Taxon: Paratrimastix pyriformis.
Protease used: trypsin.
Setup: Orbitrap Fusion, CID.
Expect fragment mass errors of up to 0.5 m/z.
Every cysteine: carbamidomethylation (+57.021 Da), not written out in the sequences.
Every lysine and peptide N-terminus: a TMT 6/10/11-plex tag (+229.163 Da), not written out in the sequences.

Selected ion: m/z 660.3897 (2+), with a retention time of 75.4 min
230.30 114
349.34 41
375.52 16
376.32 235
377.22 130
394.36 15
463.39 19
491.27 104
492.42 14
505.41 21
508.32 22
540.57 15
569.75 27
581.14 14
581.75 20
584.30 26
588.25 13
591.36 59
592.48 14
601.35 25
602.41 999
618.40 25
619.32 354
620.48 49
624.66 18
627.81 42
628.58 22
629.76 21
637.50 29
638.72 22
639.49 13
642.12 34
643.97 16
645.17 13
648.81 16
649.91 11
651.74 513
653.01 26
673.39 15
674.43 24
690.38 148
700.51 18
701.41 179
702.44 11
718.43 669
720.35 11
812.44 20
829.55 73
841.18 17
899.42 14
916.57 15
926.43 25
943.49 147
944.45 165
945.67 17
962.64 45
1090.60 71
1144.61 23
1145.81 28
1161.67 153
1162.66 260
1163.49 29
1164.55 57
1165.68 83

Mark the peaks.
y1 376.32; y2 505.41; y3 602.41; y4 701.41; y5 829.55; y6 943.49; b1 377.22; b2 491.27; b3 619.32; b4 718.43; b6 944.45; y3-H2O 584.30; y5-NH3 812.44; b3-H2O 601.35; a1 349.34; a3 591.36; a4 690.38; precursor-H2O^2 651.74; b2 isotope 492.42; b3 isotope 620.48; y4 isotope 702.44

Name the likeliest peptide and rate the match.
- FNQVPEK (99%)